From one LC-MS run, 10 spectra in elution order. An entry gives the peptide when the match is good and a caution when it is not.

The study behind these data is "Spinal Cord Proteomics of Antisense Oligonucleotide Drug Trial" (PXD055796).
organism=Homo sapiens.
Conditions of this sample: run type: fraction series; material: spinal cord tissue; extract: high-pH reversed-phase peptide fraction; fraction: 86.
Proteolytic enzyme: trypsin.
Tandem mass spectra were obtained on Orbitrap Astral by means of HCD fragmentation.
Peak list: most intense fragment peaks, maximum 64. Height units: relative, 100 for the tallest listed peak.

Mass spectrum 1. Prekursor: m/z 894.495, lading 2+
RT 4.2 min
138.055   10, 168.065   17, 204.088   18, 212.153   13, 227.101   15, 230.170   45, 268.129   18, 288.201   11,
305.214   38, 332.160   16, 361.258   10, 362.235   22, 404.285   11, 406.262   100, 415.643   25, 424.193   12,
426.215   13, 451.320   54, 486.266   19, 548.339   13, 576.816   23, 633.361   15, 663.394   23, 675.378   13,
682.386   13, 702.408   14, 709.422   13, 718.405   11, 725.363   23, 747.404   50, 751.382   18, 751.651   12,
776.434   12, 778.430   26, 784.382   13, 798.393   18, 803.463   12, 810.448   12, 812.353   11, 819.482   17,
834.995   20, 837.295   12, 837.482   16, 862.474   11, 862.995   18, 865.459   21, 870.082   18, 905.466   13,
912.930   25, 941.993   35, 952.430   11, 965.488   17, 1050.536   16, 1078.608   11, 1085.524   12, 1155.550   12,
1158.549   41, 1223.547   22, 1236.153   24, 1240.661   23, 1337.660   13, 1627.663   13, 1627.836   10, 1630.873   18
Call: [TMTpro]-GSVTESLQAC[Carbamidomethyl]K[TMTpro] - 70%; or [TMTpro]-GSVTESIQAC[Carbamidomethyl]K[TMTpro] - 30%
Annotated peaks, assuming the first: cleaved tag 305.214 | b1 362.235 | y1 451.320 | b3 548.339 | y3 682.386 | b5 778.430 | y4 810.448 | b6 865.459 | y8 1240.661 | b10 1337.660

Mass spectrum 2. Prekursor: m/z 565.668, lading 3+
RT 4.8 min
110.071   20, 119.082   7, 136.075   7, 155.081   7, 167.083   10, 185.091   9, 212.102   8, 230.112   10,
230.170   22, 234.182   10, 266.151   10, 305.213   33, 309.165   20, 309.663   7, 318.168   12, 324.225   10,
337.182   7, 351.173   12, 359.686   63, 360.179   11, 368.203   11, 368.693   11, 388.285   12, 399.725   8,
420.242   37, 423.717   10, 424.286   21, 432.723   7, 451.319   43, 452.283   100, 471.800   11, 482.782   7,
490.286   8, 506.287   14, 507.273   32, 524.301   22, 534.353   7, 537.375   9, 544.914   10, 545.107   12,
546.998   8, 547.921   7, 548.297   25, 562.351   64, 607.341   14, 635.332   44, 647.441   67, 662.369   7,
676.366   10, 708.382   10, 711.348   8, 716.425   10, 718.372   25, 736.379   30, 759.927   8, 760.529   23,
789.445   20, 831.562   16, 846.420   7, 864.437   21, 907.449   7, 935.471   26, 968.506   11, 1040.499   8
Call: [TMTpro]-DSQTQAILT[Dehydrated]K[TMTpro] - 90%
Annotated peaks: cleaved tag 305.213 | y3++ 324.225 | b1 420.242 | y1 451.319 | y6-NH3++ 471.800 | b2 507.273 | y2 534.353 | a3 607.341 | b3 635.332 | y3 647.441 | a4 708.382 | b4-H2O 718.372 | b4 736.379 | y4 760.529 | y5 831.562 | b5-H2O 846.420 | b5 864.437 | b6 935.471

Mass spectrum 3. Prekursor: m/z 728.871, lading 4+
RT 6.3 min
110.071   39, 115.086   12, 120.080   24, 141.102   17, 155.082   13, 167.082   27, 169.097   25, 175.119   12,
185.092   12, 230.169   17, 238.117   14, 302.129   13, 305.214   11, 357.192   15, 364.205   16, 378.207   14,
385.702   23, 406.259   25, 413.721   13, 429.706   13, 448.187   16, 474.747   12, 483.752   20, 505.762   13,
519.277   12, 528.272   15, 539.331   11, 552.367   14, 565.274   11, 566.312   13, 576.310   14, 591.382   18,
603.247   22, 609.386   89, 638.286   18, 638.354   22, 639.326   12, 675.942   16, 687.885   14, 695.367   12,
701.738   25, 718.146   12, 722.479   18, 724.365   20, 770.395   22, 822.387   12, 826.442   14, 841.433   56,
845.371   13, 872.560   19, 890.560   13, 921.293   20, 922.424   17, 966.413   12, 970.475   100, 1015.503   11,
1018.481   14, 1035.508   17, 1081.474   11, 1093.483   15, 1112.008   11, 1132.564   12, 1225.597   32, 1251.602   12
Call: [TMTpro]-SSSFGAEPSAPGGGGSPGAC[Carbamidomethyl]PALGTK[TMTpro] - 90%
Annotated peaks: immonium F 120.080 | cleaved tag 305.214 | y2 552.367 | b3 566.312 | y3-H2O 591.382 | y3 609.386 | y10++ 638.354 | b4-H2O 695.367 | parent-H2O++++ 724.365 | b5 770.395 | b6 841.433 | y6 890.560 | b7 970.475 | b10 1225.597

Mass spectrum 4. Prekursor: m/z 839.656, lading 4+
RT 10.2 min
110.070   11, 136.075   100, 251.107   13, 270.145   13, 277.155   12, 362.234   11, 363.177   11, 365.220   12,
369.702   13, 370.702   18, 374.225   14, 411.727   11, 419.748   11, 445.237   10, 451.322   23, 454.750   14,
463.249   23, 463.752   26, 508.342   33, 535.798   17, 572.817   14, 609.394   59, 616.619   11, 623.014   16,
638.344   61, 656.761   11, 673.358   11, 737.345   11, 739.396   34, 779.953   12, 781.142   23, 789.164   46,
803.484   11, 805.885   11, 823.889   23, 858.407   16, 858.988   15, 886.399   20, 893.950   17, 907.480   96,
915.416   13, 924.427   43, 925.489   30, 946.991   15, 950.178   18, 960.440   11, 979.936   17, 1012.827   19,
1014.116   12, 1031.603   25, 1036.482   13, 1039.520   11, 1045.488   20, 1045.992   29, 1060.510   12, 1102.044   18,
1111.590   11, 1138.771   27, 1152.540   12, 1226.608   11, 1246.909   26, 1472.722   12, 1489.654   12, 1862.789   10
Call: [TMTpro]-GFETVSYLLEGGSM[Oxidation]AHEDFC[Carbamidomethyl]GHTGK[TMTpro] selected as M+2 - 85%; or anything else - 15%
Annotated peaks: immonium H 110.070 | immonium Y 136.075 | b1 362.234 | y4-NH3++ 365.220 | y1 451.322 | y2 508.342 | y3 609.394 | b3 638.344 | y10-H2O++ 737.345 | b4 739.396 | y5 803.484 | b6-H2O 907.480 | b6 925.489

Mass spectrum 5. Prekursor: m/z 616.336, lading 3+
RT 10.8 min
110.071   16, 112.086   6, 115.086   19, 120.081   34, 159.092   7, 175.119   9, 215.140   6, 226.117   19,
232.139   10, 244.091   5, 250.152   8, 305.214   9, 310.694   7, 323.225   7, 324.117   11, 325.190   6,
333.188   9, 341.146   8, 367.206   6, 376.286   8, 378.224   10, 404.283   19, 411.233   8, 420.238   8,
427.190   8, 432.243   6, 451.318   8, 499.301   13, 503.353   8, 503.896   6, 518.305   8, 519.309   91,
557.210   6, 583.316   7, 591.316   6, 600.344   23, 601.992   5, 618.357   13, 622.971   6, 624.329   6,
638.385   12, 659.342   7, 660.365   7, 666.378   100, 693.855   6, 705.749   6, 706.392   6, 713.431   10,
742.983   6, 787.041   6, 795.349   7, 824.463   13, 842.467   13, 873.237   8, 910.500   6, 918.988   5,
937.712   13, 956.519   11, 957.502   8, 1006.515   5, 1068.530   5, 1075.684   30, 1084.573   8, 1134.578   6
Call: unknown

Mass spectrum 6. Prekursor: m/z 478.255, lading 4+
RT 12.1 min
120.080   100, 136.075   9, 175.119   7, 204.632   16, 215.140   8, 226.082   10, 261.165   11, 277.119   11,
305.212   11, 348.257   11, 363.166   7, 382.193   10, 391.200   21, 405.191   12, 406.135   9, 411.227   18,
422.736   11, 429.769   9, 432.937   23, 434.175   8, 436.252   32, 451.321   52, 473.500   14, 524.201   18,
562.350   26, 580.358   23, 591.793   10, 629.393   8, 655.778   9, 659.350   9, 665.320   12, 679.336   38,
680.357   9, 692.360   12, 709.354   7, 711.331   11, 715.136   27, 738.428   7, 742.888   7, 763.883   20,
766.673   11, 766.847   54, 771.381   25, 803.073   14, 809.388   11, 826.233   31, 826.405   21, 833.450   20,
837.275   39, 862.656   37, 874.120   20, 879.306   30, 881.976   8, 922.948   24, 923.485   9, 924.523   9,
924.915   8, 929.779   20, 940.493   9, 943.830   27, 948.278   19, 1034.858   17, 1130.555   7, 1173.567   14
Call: [TMTpro]-MNEFLENFEK[TMTpro] selected as M+1 - 99%
Annotated peaks: immonium F 120.080 | cleaved tag 305.212 | b1 436.252 | y1 451.321 | parent-H2O++++ 473.500 | y2-H2O 562.350 | y2 580.358 | b3 679.336 | y8++ 680.357 | b4 826.405

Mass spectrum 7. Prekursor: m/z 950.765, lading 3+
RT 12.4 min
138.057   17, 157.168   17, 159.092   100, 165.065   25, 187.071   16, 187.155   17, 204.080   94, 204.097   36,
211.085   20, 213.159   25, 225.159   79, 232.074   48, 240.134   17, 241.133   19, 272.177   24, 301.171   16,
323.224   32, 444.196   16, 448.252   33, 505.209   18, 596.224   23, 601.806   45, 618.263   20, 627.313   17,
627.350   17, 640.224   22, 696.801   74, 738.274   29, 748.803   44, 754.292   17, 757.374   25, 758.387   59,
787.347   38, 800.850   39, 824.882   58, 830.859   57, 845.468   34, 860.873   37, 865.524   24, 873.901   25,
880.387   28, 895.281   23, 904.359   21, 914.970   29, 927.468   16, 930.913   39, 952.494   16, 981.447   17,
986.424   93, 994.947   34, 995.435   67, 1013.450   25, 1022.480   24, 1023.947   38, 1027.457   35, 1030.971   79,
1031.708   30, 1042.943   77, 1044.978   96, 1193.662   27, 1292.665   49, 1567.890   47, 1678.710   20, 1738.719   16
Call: [TMTpro]-FQDMMGHGSDYSLSEVLWVC[Carbamidomethyl]AN - 65%; or anything else - 35%
Annotated peaks: immonium W 159.092 | y2-NH3 187.071 | y2 204.097 | b10-H2O++ 696.801 | b11++ 787.347 | b12++ 830.859 | b14++ 930.913 | b15-H2O++ 986.424 | b15++ 995.435 | b16++ 1044.978

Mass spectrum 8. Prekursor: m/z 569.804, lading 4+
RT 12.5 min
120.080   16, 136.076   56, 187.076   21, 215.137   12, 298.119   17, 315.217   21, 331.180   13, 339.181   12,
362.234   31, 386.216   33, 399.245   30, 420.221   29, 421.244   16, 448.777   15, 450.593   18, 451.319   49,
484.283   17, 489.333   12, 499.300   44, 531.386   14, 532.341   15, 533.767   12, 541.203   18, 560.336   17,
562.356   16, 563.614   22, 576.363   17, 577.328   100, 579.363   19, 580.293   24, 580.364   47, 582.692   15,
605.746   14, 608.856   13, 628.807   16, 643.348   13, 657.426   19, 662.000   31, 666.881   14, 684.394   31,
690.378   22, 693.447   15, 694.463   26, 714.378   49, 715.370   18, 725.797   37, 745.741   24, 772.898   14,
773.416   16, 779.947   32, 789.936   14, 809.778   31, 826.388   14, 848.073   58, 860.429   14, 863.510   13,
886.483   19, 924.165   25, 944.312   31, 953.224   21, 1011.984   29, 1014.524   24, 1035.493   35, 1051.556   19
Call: unassigned

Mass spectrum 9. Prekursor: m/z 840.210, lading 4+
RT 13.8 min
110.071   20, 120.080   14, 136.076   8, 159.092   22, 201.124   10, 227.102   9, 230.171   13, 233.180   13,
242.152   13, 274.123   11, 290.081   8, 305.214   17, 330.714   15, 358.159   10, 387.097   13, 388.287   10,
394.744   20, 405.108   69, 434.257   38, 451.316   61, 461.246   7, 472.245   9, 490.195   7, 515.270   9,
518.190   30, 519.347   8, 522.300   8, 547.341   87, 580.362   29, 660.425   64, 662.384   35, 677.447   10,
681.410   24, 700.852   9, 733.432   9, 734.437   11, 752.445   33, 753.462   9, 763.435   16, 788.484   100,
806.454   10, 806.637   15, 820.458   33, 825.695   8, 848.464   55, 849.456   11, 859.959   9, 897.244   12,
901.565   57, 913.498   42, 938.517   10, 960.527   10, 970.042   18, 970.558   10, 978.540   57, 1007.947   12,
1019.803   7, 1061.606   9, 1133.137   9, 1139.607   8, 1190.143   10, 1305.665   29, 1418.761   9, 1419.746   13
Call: [TMTpro]-ELLQLC[Carbamidomethyl]EDLIWNK[TMTpro]DPEATEK[TMTpro] selected as M+1 - 99%
Annotated peaks: immonium W 159.092 | PE internal 227.102 | LQ internal 242.152 | LC[Carbamidomethyl] internal 274.123 | C[Carbamidomethyl]E internal 290.081 | cleaved tag 305.214 | EDL internal 358.159 | C[Carbamidomethyl]ED-H2O internal 387.097 | C[Carbamidomethyl]ED internal 405.108 | b1 434.257 | y1 451.316 | LC[Carbamidomethyl]ED internal 518.190 | a2 519.347 | b2 547.341 | y2 580.362 | b3 660.425 | y3 681.410 | WNK[TMTpro] internal 733.432 | y4-H2O 734.437 | y4 752.445 | y8++ 763.435 | b4 788.484 | y9++ 820.458 | b5 901.565 | y10++ 913.498 | y6-H2O 960.527 | y11++ 970.042 | y6 978.540 | b6 1061.606 | y14-H2O++ 1139.607 | b14++ 1190.143 | b8 1305.665 | b9 1418.761

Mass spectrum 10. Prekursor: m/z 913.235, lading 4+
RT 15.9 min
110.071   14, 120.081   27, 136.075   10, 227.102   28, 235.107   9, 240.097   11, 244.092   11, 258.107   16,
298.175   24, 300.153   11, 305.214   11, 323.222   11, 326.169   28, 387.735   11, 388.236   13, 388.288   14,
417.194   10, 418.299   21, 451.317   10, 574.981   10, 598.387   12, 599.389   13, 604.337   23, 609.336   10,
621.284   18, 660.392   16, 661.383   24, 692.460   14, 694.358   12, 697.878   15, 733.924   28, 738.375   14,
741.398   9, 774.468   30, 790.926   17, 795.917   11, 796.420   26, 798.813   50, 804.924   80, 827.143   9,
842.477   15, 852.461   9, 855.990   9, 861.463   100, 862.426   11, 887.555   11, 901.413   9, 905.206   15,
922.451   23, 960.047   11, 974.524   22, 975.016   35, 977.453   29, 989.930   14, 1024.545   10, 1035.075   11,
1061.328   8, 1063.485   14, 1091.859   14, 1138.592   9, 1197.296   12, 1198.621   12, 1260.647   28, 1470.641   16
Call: [TMTpro]-SYRPAQVTWSQLPEVVELGILDQLSTEER selected as M+2 - 90%
Annotated peaks: immonium Y 136.075 | ELG internal 300.153 | cleaved tag 305.214 | PEV internal 326.169 | b8++ 604.337 | y5 621.284 | b11-H2O++ 795.917 | b11-NH3++ 796.420 | b11++ 804.924 | b12-H2O++ 852.461 | b12++ 861.463 | y7 862.426 | b14++ 974.524 | y8 977.453 | y11 1260.647